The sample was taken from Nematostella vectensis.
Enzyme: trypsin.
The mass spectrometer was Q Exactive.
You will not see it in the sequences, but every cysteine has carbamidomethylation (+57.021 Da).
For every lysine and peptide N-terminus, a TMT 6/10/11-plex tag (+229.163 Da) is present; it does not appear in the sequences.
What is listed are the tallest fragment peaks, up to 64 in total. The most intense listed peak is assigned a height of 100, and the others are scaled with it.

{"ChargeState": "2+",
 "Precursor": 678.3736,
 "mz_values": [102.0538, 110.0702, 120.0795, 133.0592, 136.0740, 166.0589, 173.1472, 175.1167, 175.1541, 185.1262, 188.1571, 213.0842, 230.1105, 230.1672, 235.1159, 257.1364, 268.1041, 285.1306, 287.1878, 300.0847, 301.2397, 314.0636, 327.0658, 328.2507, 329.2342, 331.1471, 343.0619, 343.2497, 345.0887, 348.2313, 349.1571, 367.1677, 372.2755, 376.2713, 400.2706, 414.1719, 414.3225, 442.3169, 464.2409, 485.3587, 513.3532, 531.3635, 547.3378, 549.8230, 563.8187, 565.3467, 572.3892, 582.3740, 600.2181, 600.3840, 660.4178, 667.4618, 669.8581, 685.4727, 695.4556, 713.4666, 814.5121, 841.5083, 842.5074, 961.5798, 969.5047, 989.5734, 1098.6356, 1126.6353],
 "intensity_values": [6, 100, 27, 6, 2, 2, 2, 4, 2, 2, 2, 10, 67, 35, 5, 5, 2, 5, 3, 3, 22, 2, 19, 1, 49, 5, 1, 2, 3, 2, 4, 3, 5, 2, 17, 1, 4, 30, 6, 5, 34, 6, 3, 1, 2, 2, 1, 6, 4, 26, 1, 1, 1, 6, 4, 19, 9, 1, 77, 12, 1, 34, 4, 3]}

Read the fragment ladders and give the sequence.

The precursor is at m/z 678.3736, its charge is 2+, and its neutral mass is 1354.733 Da.

The y-ion series, read from the C-terminus, with a start of 19.018 (water plus a proton):
y1 133.0592: +114.0414 = N
y2 230.1105: +97.0513 = P
y3 367.1677: +137.0572 = H
Whole peptide (MH+) minus the last y ion: 988.57 = residues left unassigned

Starting from a proton (1.007), the b series reads from the N-terminus:
b1 287.1878: +286.1805 = G with the terminal +229.16
b2 400.2706: +113.0828 = L/I
b3 513.3532: +113.0826 = L/I
b4 600.3840: +87.0308 = S
b5 713.4666: +113.0826 = L/I
b6 842.5074: +129.0408 = E
b7 989.5734: +147.0660 = F
b8 1126.6353: +137.0619 = H
Last b ion to MH+ minus water: 211.09 = maybe N + P; order not shown

Peptide match GLLSIEFHPN; calc. mass 1354.745 Da. The mass differences alone cannot distinguish L from I.

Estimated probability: 0.99
Marked peaks: 110.0702 [immonium H], 842.5074 [b6], 230.1105 [y2], 230.1672 [intact tag], 513.3532 [b3], 989.5734 [b7], 120.0795 [immonium F], 600.3840 [b4], 713.4666 [b5], 400.2706 [b2], 961.5798 [a7], 213.0842 [y2-NH3], 814.5121 [a6], 102.0538 [immonium E], 133.0592 [y1], 582.3740 [b4-H2O], 685.4727 [a5], 285.1306 [int(FH)], 257.1364 [int(FH-CO)], 485.3587 [a3], 235.1159 [int(HP)], 372.2755 [a2], 695.4556 [b5-H2O], 349.1571 [y3-H2O], 1098.6356 [a8], 287.1878 [b1], 1126.6353 [b8], 367.1677 [y3], 563.8187 [b8²⁺], 572.3892 [a4], 414.1719 [int(EFH)], 669.8581 [precursor-NH3²⁺]